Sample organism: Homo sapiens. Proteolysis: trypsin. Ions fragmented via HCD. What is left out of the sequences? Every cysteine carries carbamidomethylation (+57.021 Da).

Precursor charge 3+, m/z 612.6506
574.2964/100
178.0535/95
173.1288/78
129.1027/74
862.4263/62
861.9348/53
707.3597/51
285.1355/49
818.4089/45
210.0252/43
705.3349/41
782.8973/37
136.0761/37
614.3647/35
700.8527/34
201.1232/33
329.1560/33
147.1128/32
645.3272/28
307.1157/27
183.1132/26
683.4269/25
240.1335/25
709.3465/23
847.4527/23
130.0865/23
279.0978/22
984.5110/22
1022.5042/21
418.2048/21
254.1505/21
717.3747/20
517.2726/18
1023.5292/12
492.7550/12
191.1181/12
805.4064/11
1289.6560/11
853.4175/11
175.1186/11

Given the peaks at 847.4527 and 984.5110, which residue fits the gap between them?
Difference 137.0583, in line with histidine (H) (residue mass 137.0589).

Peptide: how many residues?
16 residues long.

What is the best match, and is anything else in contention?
{"ISAFQSAFHSIKENEK": 0.99}

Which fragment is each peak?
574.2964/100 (none)
178.0535/95 (none)
173.1288/78 (a2)
129.1027/74 (y1-H2O)
862.4263/62 (none)
861.9348/53 (none)
707.3597/51 (none)
285.1355/49 (none)
818.4089/45 (y14++)
210.0252/43 (none)
705.3349/41 (none)
782.8973/37 (y13++)
136.0761/37 (none)
614.3647/35 (none)
700.8527/34 (none)
201.1232/33 (b2)
329.1560/33 (none)
147.1128/32 (y1)
645.3272/28 (y11++)
307.1157/27 (none)
183.1132/26 (b2-H2O)
683.4269/25 (none)
240.1335/25 (none)
709.3465/23 (none)
847.4527/23 (y7)
130.0865/23 (y1-NH3)
279.0978/22 (none)
984.5110/22 (y8)
1022.5042/21 (none)
418.2048/21 (none)
254.1505/21 (b3-H2O)
717.3747/20 (none)
517.2726/18 (none)
1023.5292/12 (none)
492.7550/12 (y8++)
191.1181/12 (none)
805.4064/11 (none)
1289.6560/11 (y11)
853.4175/11 (y15-NH3++)
175.1186/11 (none)

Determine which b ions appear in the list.
b2.

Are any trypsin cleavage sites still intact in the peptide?
Cleavage was missed after K12, for a total of 1.